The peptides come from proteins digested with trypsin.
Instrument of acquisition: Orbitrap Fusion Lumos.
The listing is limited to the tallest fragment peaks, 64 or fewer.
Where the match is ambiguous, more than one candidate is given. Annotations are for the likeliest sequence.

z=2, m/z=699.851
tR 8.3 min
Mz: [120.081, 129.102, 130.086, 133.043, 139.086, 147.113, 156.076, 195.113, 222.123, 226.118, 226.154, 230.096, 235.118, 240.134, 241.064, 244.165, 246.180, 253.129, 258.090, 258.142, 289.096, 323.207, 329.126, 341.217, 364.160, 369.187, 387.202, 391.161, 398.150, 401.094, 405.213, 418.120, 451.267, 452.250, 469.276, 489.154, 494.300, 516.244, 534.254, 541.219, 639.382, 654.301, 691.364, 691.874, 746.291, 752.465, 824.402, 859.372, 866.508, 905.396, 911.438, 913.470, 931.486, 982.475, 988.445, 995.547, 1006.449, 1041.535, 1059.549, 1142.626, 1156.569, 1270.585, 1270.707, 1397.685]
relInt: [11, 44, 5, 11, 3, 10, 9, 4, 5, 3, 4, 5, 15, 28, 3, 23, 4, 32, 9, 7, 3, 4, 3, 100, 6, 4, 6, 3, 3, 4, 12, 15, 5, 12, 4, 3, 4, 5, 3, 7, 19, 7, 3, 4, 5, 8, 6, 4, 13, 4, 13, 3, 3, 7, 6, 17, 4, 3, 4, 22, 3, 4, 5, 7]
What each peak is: 147.113 = y1 +K, 246.180 = y2 +V, 494.300 = y4 +TF, 995.547 = y9, 1270.585 = y11 +DC[Carbamidomethyl], 905.396 = b8, 1006.449 = b9 +T, 129.102 = y1-H2O, 130.086 = y1-NH3, 226.118 = b2-H2O, 988.445 = b9-H2O, 120.081 = immonium F, 133.043 = immonium C(cam)
Assignment: KDC[Carbamidomethyl]SETLATFVK - 0.90
Modified residues: carbamidomethylation on C3 | Chemical formula: C60H99N15O21S | Calculated monoisotopic mass: 1397.6861 Da | Bond coverage: 6 of 11 | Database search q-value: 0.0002 | Measured neutral mass: 1397.687 Da | Order not fixed by the main ion series: D2-C3, S4-A8